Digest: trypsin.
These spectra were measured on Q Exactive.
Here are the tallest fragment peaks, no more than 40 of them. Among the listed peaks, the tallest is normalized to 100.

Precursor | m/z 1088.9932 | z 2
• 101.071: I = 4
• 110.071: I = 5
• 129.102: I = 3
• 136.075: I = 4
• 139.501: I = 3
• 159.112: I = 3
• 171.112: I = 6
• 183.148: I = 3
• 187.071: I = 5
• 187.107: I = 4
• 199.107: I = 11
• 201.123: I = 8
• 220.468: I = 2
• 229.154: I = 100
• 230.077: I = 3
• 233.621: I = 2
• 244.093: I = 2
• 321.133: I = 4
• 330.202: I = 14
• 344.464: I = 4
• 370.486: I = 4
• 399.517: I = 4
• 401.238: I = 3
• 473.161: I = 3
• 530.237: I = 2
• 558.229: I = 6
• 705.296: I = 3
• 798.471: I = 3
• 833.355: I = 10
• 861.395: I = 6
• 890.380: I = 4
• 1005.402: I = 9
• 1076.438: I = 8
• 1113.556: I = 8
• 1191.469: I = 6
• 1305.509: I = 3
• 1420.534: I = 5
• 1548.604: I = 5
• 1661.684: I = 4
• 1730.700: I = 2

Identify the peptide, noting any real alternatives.
DAAYHFQGDADNDQLSVTPL (99%)

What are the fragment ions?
[(229.154, "y2"), (330.202, "y3"), (187.071, "b2"), (558.229, "b5"), (705.296, "b6"), (833.355, "b7"), (890.380, "b8"), (1005.402, "b9"), (1076.438, "b10"), (1191.469, "b11"), (1305.509, "b12"), (1420.534, "b13"), (1548.604, "b14"), (1661.684, "b15"), (1730.700, "b16-H2O"), (530.237, "a5"), (159.112, "int SV-CO"), (171.112, "int TP-CO"), (187.107, "int SV"), (199.107, "int TP"), (201.123, "int LS"), (230.077, "int DN"), (244.093, "int DQ"), (401.238, "int LSVT"), (473.161, "int DNDQ"), (101.071, "Q immonium"), (110.071, "H immonium"), (136.075, "Y immonium")]

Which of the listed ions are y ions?
y2 and y3.

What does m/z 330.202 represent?
Identity of m/z 330.202: y3 - the last 3 residues (TPL), charge 1+.

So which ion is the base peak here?
m/z 229.154, ion y2, the last 2 residues (PL), charge 1+.

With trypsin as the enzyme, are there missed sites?
No, none.